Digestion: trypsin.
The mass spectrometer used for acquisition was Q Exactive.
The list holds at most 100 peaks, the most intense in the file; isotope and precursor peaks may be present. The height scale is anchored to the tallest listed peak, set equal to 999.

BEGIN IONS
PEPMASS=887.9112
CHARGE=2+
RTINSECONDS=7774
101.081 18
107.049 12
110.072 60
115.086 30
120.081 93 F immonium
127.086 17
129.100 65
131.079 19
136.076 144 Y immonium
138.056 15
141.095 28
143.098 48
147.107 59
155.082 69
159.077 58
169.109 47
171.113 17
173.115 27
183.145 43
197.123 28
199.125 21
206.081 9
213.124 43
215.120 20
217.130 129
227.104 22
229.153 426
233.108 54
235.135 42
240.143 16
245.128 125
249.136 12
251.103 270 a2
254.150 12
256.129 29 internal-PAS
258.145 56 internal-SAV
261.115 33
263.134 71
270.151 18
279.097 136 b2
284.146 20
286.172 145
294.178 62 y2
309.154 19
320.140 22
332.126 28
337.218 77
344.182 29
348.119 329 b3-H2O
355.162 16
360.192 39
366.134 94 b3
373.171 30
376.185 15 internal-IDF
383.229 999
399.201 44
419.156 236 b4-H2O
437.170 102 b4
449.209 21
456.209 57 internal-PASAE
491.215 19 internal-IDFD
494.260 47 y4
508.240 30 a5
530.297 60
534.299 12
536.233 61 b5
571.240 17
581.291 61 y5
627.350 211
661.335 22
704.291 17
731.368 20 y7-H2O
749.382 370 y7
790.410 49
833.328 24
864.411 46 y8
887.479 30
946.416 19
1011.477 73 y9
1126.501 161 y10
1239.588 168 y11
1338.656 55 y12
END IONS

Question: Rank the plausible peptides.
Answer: DYSAVIDFDPASAEFK
Confidence: 99%